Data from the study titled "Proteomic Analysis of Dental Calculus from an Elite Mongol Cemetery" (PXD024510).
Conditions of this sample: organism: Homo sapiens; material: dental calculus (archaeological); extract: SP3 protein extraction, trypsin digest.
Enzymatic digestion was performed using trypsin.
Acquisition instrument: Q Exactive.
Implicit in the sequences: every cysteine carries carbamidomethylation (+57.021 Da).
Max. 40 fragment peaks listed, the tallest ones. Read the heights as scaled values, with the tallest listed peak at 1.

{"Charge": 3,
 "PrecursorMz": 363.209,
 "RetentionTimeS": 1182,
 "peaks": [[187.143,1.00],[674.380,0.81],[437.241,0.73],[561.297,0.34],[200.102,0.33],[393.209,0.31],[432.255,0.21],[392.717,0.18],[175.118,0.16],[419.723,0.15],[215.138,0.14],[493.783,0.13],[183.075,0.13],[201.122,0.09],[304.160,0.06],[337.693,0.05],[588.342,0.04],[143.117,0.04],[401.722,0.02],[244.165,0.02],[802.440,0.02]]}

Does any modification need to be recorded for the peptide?
The answer is no.

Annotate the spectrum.
175.118 y1
187.143 a2
200.102 internal AQ
215.138 b2
304.160 y2
337.693 y5^2
392.717 y6-H2O^2
393.209 y6-NH3^2
401.722 y6^2
432.255 y3
437.241 y7^2
493.783 y8^2
561.297 y4
674.380 y5
802.440 y6

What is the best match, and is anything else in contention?
* TLAQLEKER (confidence 0.99)

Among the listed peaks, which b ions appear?
b2.

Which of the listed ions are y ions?
y1, y2, y3, y4, y5, y6, y7 and y8.

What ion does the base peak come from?
m/z 187.143 is a2: the first 2 residues (TL), charge 1+, minus CO.